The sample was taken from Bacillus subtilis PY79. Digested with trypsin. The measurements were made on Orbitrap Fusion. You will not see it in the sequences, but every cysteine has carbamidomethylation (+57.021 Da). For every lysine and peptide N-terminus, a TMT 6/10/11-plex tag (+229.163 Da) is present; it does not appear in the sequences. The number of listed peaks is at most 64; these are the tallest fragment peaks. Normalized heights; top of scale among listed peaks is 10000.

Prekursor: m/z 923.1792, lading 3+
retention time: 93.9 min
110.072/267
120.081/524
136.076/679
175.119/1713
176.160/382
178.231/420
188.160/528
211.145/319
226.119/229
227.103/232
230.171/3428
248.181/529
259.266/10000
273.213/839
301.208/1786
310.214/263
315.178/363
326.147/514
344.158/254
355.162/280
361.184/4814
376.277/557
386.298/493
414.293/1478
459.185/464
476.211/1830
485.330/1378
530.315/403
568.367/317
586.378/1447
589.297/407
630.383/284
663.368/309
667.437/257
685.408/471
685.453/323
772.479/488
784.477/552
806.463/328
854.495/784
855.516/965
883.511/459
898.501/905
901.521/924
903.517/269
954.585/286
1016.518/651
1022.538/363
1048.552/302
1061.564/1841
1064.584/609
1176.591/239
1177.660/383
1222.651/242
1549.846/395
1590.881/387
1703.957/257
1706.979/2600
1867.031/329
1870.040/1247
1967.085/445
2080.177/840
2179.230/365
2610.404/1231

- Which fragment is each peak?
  {"175.12": "y1", "361.18": "y3", "476.21": "y4", "589.30": "y5", "898.50": "y8", "1061.56": "y9", "1176.59": "y10", "1590.88": "y12", "1703.96": "y13", "1867.03": "y14", "301.21": "b1", "414.29": "b2", "485.33": "b3", "586.38": "b4", "772.48": "b6", "901.52": "b7", "1064.58": "b8", "1177.66": "b9", "1706.98": "b12", "1870.04": "b13", "1967.09": "b14", "2080.18": "b15", "2179.23": "b16", "344.16": "y3-NH3", "459.19": "y4-NH3", "568.37": "b4-H2O", "667.44": "b5-H2O", "883.51": "b7-H2O", "273.21": "a1", "386.30": "a2", "211.15": "internal PL", "310.21": "internal PLV", "530.32": "internal GKD", "136.08": "imm(Y)", "230.17": "intact tag"}

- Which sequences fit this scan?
  ALATVSEYLGKDYPLVIN(+0.98)GER
Match confidence: 0.99

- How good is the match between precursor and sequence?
  Calculated m/z 923.1809 implies an error of -1.9 ppm.

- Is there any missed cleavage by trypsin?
  1; cleavage was missed after K11.